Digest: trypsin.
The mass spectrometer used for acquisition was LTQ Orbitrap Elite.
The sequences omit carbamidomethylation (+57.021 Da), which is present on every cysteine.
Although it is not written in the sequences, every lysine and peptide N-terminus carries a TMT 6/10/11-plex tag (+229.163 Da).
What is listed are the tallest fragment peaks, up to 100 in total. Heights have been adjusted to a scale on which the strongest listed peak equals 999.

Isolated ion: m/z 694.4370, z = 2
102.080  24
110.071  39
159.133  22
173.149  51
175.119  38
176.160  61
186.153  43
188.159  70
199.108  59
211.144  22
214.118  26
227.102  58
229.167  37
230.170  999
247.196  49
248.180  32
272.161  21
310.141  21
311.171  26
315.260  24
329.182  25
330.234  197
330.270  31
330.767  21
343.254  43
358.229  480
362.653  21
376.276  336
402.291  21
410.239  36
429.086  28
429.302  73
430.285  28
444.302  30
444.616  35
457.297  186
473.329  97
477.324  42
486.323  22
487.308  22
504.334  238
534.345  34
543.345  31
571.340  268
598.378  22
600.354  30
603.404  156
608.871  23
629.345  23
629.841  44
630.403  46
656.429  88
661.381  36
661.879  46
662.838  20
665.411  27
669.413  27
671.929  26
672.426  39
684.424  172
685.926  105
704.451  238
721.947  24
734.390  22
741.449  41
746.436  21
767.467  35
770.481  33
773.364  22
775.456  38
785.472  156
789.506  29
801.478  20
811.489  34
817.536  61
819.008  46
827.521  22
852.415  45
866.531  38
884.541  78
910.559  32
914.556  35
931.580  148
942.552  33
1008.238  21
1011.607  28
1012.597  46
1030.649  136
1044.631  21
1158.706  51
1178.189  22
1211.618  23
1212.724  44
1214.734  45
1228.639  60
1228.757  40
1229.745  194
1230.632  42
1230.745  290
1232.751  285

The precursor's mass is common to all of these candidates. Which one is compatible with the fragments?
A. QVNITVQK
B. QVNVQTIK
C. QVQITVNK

Which one? A, QVNITVQK. Matched b and y fragment ions: 14 for A, 8 for B and 6 for C.

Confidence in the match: 0.99
Fragment ions: y1 (376.276) | y2 (504.334) | y3 (603.404) | y4 (704.451) | y5 (817.536) | y6 (931.580) | y7 (1030.649) | b1 (358.229) | b2 (457.297) | b3 (571.340) | b4 (684.424) | b5 (785.472) | b6 (884.541) | b7 (1012.597) | y2-H2O (486.323) | y2-NH3 (487.308) | y6-NH3 (914.556) | b5-H2O (767.467) | b6-H2O (866.531) | a1 (330.234) | a2 (429.302) | a3 (543.345) | a4 (656.429) | precursor-NH3(2+) (685.926) | int VN (214.118) | int NIT-H2O (311.171) | int NIT (329.182) | whole tag (230.170)